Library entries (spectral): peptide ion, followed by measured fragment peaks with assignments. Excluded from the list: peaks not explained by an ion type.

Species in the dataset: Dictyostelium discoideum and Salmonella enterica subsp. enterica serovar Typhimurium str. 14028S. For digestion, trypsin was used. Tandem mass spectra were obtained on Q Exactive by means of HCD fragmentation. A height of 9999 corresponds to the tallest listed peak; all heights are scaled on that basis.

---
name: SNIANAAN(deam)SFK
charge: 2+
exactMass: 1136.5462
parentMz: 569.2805
Mz: [120.081,129.102,130.086,147.112,157.133,158.092,174.087,184.071,185.055,185.128,186.087,200.138,202.082,228.133,257.123,258.108,287.170,294.180,298.138,299.168,315.165,369.176,381.211,496.239,567.274,638.312,735.332,752.354,805.375,806.362,823.391,936.475]
i: [844,1089,646,1383,251,231,676,134,1045,305,455,422,9999,400,374,136,354,647,542,174,1529,276,1294,798,1040,1168,456,3066,135,259,5024,1240]
ion: ["Imm-F","y(1)-18","y(1)-17","y(1)","IA-28 internal","AN-28 internal","a(2)","b(2)-18","b(2)-17","IA internal","AN internal","NI-28 internal","b(2)","NI internal","ANA internal","AAN(deam) internal","a(3)","y(2)","b(3)-17","NIA internal","b(3)","b(4)-17","y(3)","y(4)","y(5)","y(6)","y(7)-17","y(7)","y(8)-18","y(8)-17","y(8)","y(9)"]
Match confidence: confident